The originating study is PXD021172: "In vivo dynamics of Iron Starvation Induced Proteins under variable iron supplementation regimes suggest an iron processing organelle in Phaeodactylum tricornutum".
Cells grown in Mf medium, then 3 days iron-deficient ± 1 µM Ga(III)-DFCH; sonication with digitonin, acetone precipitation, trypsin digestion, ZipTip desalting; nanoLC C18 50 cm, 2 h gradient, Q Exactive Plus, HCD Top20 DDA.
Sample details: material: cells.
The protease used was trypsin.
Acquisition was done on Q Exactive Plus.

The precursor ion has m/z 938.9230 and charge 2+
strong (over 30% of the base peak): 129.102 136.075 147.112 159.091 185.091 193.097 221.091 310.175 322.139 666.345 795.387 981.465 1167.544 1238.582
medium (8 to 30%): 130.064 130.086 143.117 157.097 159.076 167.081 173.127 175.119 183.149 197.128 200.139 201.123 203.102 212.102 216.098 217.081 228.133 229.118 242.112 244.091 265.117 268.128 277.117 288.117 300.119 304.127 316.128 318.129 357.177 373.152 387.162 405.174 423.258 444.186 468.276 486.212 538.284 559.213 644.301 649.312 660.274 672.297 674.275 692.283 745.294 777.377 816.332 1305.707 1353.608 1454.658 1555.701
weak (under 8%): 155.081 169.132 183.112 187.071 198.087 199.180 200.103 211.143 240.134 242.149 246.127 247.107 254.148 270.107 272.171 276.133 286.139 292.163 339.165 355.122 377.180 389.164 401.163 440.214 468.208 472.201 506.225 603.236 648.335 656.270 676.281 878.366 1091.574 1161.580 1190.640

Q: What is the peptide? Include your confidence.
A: GYTTTDAWWEQDIYK
Certainty: almost certain, 99%

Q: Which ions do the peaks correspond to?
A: y1-H2O (129.102); y1-NH3 (130.086); imm(Y) (136.075); y1 (147.112); internal DA-CO (159.076); imm(W) (159.091); internal TT-H2O (185.091); internal DA (187.071); a2 (193.097); internal DI-CO (201.123); internal TT (203.102); internal QD-CO (216.098); internal TD (217.081); b2 (221.091); internal DI (229.118); internal QD (244.091); internal YT-H2O (247.107); internal YT (265.117); internal TDA-H2O (270.107); internal TDA (288.117); y2-H2O (292.163); internal TTD-H2O (300.119); b3-H2O (304.127); y2 (310.175); internal WE (316.128); internal TTD (318.129); b3 (322.139); internal QDI (357.177); internal DAW (373.152); internal TTDA (389.164); b4-H2O (405.174); y3 (423.258); internal WEQ (444.186); b5-H2O (506.225); y4 (538.284); internal WEQD (559.213); y5-H2O (648.335); y5-NH3 (649.312); y5 (666.345); b7-H2O (692.283); y6-H2O (777.377); y6 (795.387); b8-H2O (878.366); y7 (981.465); y8 (1167.544); y9 (1238.582); y10 (1353.608); y11 (1454.658); y12 (1555.701)

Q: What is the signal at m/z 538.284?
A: m/z 538.284: y4, the last 4 residues (DIYK), charge 1+.